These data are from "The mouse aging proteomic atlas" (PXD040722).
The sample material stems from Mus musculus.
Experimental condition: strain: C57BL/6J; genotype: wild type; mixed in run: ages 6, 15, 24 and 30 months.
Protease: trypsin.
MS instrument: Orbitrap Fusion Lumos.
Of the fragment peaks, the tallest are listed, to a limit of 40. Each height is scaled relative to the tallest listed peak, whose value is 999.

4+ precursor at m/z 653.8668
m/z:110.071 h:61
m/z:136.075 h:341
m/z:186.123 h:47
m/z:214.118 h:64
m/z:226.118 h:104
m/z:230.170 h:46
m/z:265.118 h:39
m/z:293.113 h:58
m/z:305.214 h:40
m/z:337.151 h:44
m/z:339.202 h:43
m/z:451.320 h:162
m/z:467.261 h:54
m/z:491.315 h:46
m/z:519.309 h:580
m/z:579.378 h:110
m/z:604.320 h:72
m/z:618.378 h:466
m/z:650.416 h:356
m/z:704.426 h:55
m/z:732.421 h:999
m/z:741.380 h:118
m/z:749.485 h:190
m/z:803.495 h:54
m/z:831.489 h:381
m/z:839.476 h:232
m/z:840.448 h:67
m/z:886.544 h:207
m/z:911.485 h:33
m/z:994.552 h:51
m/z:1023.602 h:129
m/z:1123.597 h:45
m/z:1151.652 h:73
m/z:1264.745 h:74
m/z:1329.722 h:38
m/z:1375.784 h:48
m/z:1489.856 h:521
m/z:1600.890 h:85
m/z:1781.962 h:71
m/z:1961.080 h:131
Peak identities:
110.07: H immonium
136.08: Y immonium
186.12: internal VN-CO
214.12: internal VN
226.12: internal PQ
265.12: internal YE-CO
293.11: internal YE
305.21: whole tag
339.20: internal PQL
451.32: y1
467.26: internal PQLQ
491.32: a2
519.31: b2
579.38: y2
604.32: internal PQLQH
618.38: b3
650.42: y3
704.43: a4
732.42: b4
741.38: internal PQLQHH
749.49: y4
803.50: a5
831.49: b5
886.54: y5
994.55: b6
1023.60: y6
1123.60: b7
1151.65: y7
1264.75: y8
1375.78: y9-NH3
1489.86: y10
1600.89: y11-H2O
1781.96: y12
Proposed sequence: (+304.21)-DVVNVYEPQLQHHVAQK(+304.21) 0.99
Formula: C105[13C]14H188N28[15N]4O33
Mass error: +0.5 ppm
Explained intensity: 91%
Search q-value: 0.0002
From protein: UDP-N-acetylhexosamine pyrophosphorylase (Uap1, Q91YN5)
Protein positions: 340-356
Species: Mus musculus
Neutral mass: 2611.438 Da
Order not fixed by the main ion series: D1-V2, P8-Q9